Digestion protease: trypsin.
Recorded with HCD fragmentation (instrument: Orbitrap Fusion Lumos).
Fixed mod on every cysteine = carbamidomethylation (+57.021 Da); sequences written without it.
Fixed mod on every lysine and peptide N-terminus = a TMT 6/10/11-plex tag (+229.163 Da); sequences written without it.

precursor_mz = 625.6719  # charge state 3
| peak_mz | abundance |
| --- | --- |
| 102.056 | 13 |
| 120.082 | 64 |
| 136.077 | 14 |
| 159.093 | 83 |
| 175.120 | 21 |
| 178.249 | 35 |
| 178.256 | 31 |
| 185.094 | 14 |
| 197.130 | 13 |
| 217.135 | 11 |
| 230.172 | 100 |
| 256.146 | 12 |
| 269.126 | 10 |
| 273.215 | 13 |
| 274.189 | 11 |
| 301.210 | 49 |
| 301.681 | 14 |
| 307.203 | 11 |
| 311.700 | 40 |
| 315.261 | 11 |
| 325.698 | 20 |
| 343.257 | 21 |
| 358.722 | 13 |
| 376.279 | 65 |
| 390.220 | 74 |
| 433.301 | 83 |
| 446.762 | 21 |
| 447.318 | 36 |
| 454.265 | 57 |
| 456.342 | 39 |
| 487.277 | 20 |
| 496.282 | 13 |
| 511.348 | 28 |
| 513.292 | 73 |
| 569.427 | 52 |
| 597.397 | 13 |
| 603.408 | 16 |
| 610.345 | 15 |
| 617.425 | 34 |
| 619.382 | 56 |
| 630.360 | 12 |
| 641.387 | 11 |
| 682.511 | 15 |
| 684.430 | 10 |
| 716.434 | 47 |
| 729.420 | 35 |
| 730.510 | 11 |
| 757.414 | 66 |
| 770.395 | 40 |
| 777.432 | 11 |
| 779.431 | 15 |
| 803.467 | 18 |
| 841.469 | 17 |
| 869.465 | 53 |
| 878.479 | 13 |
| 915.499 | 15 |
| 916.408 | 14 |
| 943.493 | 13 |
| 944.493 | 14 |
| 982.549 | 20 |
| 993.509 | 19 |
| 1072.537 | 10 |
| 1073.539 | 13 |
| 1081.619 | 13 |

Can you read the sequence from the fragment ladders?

The precursor m/z of 625.6719 at charge 3+ translates to a neutral mass of 1873.994 Da.

y series, C-terminal end first, starting from the mass of water plus a proton (19.018):
y1 376.279: +357.261 = K(+229.16)
y2 433.301: +57.022 = G
y3 619.382: +186.081 = W
y4 716.434: +97.052 = P
y5 803.467: +87.033 = S
How far from the last y ion to MH+? 1071.53 = a stretch that the mass alone does not identify

With a proton (1.007) as the starting point, the b ladder from the N-terminus reads:
b ion 513.292: +512.285 = tentatively P + W, after taking off the terminal +229.16, order unknown
b ion 610.345: +97.053 = P
b ion 757.414: +147.069 = F
b ion 943.493: +186.079 = W
b ion 1072.537: +129.044 = E

That gives [512.285]PFWESPWGK; these steps do not settle the rest.

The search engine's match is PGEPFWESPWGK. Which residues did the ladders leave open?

[+229.1629]-PGE accounts for the 512.285 gap (calc. 512.280).
Calculated mass 1873.977 Da; observed 1873.994 Da.

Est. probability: 0.99
Fragment matches: 102.056 imm(E), 120.082 imm(F), 159.093 imm(W), 230.172 cleaved tag, 301.681 y3-NH3++, 358.722 y4++, 376.279 y1, 433.301 y2, 513.292 b3, 610.345 b4, 619.382 y3, 716.434 y4, 729.420 a5, 757.414 b5, 803.467 y5, 915.499 a6, 943.493 b6, 944.493 b6 isotope, 1072.537 b7, 1073.539 b7 isotope